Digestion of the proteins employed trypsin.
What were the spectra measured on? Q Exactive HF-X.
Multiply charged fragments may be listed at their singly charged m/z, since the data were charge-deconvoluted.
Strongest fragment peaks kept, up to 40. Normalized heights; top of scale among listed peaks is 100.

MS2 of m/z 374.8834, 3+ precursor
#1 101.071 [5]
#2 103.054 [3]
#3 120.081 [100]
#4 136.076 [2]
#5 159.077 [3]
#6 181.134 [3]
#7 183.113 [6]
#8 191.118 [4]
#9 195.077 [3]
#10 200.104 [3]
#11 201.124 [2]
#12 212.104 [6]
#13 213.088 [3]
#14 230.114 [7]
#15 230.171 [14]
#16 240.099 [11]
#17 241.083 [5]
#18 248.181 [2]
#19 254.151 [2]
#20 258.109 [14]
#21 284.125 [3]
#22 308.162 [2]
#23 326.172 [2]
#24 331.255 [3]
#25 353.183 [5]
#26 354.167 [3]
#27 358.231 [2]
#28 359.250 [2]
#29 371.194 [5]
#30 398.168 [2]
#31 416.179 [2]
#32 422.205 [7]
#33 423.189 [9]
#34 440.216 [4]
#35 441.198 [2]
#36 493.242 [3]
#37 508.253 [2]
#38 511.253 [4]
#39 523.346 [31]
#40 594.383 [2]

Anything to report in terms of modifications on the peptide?
Yes. To report: a TMT 6/10/11-plex tag on K8.

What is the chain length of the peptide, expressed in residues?
Number of residues: 8.

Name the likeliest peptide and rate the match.
QEISAAFK[TMT6plex]
Confidence: 98%

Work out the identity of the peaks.
101.071 [a1] | 120.081 [immonium F] | 159.077 [internal SA] | 183.113 [internal IS-H2O] | 201.124 [internal IS] | 230.114 [a2] | 230.171 [cleaved tag] | 240.099 [b2-H2O] | 241.083 [b2-NH3] | 258.109 [b2] | 353.183 [b3-H2O] | 354.167 [b3-NH3] | 359.250 [y1-NH3] | 371.194 [b3] | 440.216 [b4-H2O] | 441.198 [b4-NH3] | 511.253 [b5-H2O] | 523.346 [y2] | 594.383 [y3]

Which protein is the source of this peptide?
Annexin A5 (ANXA5, P08758), residues 51 to 58.

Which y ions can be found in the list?
y2 and y3.

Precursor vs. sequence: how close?
With a calculated m/z of 374.8834, the error comes to 0.0 ppm.